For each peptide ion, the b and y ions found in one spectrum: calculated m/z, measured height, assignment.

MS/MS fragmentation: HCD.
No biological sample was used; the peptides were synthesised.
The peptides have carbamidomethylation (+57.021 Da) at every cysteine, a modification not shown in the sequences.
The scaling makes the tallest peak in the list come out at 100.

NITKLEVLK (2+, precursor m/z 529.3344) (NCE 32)
147.113 / 29 (y1), 228.134 / 28 (b2), 229.142 / 2 (b4²⁺), 260.197 / 14 (y2), 329.182 / 7 (b3),
359.265 / 9 (y3), 365.247 / 2 (y6²⁺), 415.771 / 16 (y7²⁺), 457.277 / 1 (b4), 472.313 / 12 (y8²⁺),
488.308 / 9 (y4), 570.361 / 3 (b5), 601.392 / 24 (y5), 699.404 / 9 (b6), 729.487 / 21 (y6),
798.472 / 11 (b7), 830.535 / 100 (y7), 911.556 / 3 (b8), 943.619 / 2 (y8)

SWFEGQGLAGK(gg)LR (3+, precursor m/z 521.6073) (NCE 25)
175.119 / 5 (y1), 274.119 / 47 (b2), 288.203 / 6 (y2), 294.185 / 3 (y4²⁺), 329.703 / 9 (y5²⁺),
386.245 / 2 (y6²⁺), 414.756 / 3 (y7²⁺), 421.187 / 5 (b3), 478.785 / 2 (y8²⁺), 507.296 / 17 (y9²⁺),
530.341 / 5 (y3), 550.230 / 2 (b4), 571.817 / 15 (y10²⁺), 587.362 / 37 (y4), 645.352 / 100 (y11²⁺),
658.399 / 61 (y5), 771.484 / 7 (y6), 792.331 / 12 (b7), 828.505 / 23 (y7), 905.415 / 2 (b8),
1013.585 / 9 (y9)

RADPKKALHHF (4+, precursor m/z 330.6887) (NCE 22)
166.086 / 4 (y1), 303.145 / 2 (y2), 326.527 / 100 (y8³⁺), 343.172 / 53 (b3), 376.714 / 2 (y6²⁺),
440.204 / 2 (y3), 440.761 / 6 (y7²⁺)

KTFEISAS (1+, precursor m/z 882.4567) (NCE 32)
230.150 / 18 (b2), 377.218 / 23 (b3), 506.261 / 70 (b4), 619.345 / 100 (b5), 706.377 / 39 (b6),
777.414 / 57 (b7)

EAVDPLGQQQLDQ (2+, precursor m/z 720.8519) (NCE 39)
147.076 / 100 (y1), 201.087 / 51 (b2), 262.103 / 78 (y2), 300.155 / 6 (b3), 375.187 / 5 (y3),
415.182 / 13 (b4), 503.246 / 2 (y4), 512.235 / 11 (b5), 625.319 / 9 (b6), 682.341 / 6 (b7),
810.399 / 7 (b8), 938.458 / 4 (b9), 1026.521 / 2 (y9), 1066.516 / 2 (b10)

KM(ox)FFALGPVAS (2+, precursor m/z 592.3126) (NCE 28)
106.050 / 11 (y1), 177.087 / 42 (y2), 276.138 / 3 (b2), 373.208 / 12 (y4), 377.701 / 3 (b6²⁺),
406.212 / 24 (b7²⁺), 423.206 / 4 (b3), 430.230 / 15 (y5), 504.273 / 14 (b9²⁺), 539.791 / 3 (b10²⁺),
543.314 / 4 (y6), 570.274 / 5 (b4), 614.351 / 3 (y7), 641.312 / 14 (b5), 754.396 / 31 (b6),
811.417 / 100 (b7), 1007.538 / 31 (b9), 1078.575 / 1 (b10)

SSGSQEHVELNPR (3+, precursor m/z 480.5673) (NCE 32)
175.071 / 26 (b2), 175.119 / 3 (y1), 232.093 / 2 (b3), 272.172 / 16 (y2), 386.215 / 12 (y3),
432.738 / 30 (y7²⁺), 497.259 / 8 (y8²⁺), 499.299 / 20 (y4), 561.289 / 5 (y9²⁺), 604.805 / 27 (y10²⁺),
628.341 / 53 (y5), 633.315 / 100 (y11²⁺), 676.831 / 36 (y12²⁺), 727.410 / 39 (y6), 864.469 / 25 (y7),
993.511 / 10 (y8)

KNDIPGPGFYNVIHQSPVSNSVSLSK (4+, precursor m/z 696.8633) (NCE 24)
147.113 / 5 (y1), 234.145 / 10 (y2), 243.145 / 3 (b2), 313.169 / 2 (b6²⁺), 347.229 / 3 (y3),
358.172 / 5 (b3), 361.695 / 3 (b7²⁺), 367.706 / 7 (y7²⁺), 390.206 / 14 (b8²⁺), 411.222 / 21 (y8²⁺),
434.261 / 28 (y4), 463.740 / 16 (b9²⁺), 471.256 / 72 (b4), 509.282 / 34 (y10²⁺), 533.329 / 26 (y5),
545.272 / 10 (b10²⁺), 560.955 / 2 (b15³⁺), 568.309 / 3 (b5), 589.965 / 26 (b16³⁺), 602.293 / 9 (b11²⁺),
620.361 / 31 (y6), 622.316 / 7 (b17³⁺), 625.330 / 78 (b6), 651.828 / 22 (b12²⁺), 655.339 / 2 (b18³⁺),
669.350 / 10 (y18³⁺), 684.350 / 10 (b19³⁺), 685.357 / 19 (y13²⁺), 688.357 / 17 (y19³⁺), 708.370 / 3 (b13²⁺),
720.708 / 40 (y20³⁺), 734.404 / 41 (y7), 739.715 / 7 (y21³⁺), 741.899 / 29 (y14²⁺), 751.375 / 16 (b21³⁺),
772.066 / 40 (y22³⁺), 776.899 / 5 (b14²⁺), 779.405 / 45 (b8), 791.433 / 17 (y15²⁺), 813.408 / 5 (b23³⁺),
821.436 / 100 (y8), 840.928 / 12 (b15²⁺), 848.455 / 62 (y16²⁺), 884.444 / 97 (b16²⁺), 920.505 / 12 (y9),
926.473 / 29 (b9), 929.987 / 59 (y17²⁺), 982.505 / 40 (b18²⁺), 1003.521 / 17 (y18²⁺), 1017.557 / 28 (y10),
1026.021 / 7 (b19²⁺), 1032.031 / 29 (y19²⁺), 1080.558 / 3 (y20²⁺), 1083.042 / 2 (b20²⁺), 1089.536 / 5 (b10),
1104.589 / 7 (y11), 1109.069 / 5 (y21²⁺), 1157.595 / 3 (y22²⁺), 1203.579 / 3 (b11), 1232.648 / 2 (y12)

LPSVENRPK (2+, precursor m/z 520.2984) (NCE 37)
147.113 / 1 (y1), 211.144 / 10 (b2), 244.166 / 6 (y2), 298.176 / 4 (b3), 371.714 / 4 (y6²⁺),
400.267 / 3 (y3), 415.230 / 8 (y7²⁺), 463.756 / 76 (y8²⁺), 514.310 / 22 (y4), 643.352 / 38 (y5),
742.421 / 36 (y6), 829.453 / 100 (y7), 926.505 / 22 (y8)

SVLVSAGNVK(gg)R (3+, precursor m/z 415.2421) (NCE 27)
175.119 / 11 (y1), 187.108 / 61 (b2), 258.666 / 2 (y3²⁺), 300.192 / 23 (b3), 315.688 / 3 (y4²⁺),
344.198 / 8 (y5²⁺), 379.717 / 11 (y6²⁺), 399.260 / 2 (b4), 417.257 / 26 (y2), 423.233 / 33 (y7²⁺),
472.767 / 15 (y8²⁺), 516.325 / 14 (y3), 529.309 / 8 (y9²⁺), 614.351 / 1 (b7), 630.368 / 13 (y4),
687.390 / 47 (y5), 758.427 / 25 (y6), 827.462 / 2 (b9), 845.459 / 100 (y7), 944.527 / 5 (y8)

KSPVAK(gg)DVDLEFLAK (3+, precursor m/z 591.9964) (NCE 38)
147.113 / 67 (y1), 157.097 / 17 (b3²⁺), 216.134 / 40 (b2), 218.150 / 93 (y2), 242.150 / 3 (b5²⁺),
331.234 / 60 (y3), 412.255 / 17 (b4), 478.302 / 80 (y4), 483.293 / 27 (b5), 607.345 / 53 (y5),
646.348 / 3 (y10²⁺), 681.867 / 7 (y11²⁺), 720.429 / 53 (y6), 722.378 / 40 (b12²⁺), 725.430 / 13 (b6),
779.927 / 7 (y13²⁺), 835.456 / 100 (y7), 840.457 / 23 (b7), 934.524 / 20 (y8), 1049.551 / 40 (y9),
1054.553 / 10 (b9), 1291.689 / 3 (y10), 1362.726 / 10 (y11)

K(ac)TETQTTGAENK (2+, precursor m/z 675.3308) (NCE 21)
147.113 / 10 (y1), 261.156 / 38 (y2), 272.160 / 93 (b2), 390.198 / 31 (y3), 401.203 / 41 (b3),
461.235 / 12 (y4), 502.251 / 21 (b4), 518.257 / 43 (y5), 539.754 / 1 (y10²⁺), 619.305 / 41 (y6),
630.309 / 31 (b5), 720.352 / 64 (y7), 731.357 / 24 (b6), 832.405 / 13 (b7), 848.411 / 32 (y8),
889.426 / 4 (b8), 949.458 / 59 (y9), 960.463 / 17 (b9), 1078.501 / 100 (y10), 1089.506 / 23 (b10),
1179.549 / 20 (y11), 1203.549 / 8 (b11)

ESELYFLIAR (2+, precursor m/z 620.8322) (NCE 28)
175.119 / 5 (y1), 217.082 / 11 (b2), 246.156 / 21 (y2), 346.124 / 24 (b3), 359.240 / 23 (y3),
459.209 / 9 (b4), 472.324 / 36 (y4), 619.393 / 98 (y5), 782.456 / 100 (y6), 895.540 / 32 (y7),
1024.583 / 19 (y8)

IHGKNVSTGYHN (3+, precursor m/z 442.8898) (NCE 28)
133.061 / 33 (y1), 251.150 / 100 (b2), 270.120 / 58 (y2), 275.658 / 11 (b5²⁺), 296.130 / 8 (y5²⁺),
308.172 / 6 (b3), 325.193 / 31 (b6²⁺), 339.646 / 3 (y6²⁺), 368.709 / 17 (b7²⁺), 389.180 / 3 (y7²⁺),
433.183 / 11 (y3), 436.267 / 11 (b4), 490.204 / 56 (y4), 529.275 / 8 (b10²⁺), 538.760 / 97 (y10²⁺),
550.310 / 11 (b5), 591.252 / 86 (y5), 597.804 / 8 (b11²⁺), 607.289 / 75 (y11²⁺), 649.378 / 8 (b6),
678.284 / 92 (y6), 777.353 / 11 (y7), 891.396 / 17 (y8), 1057.542 / 3 (b10)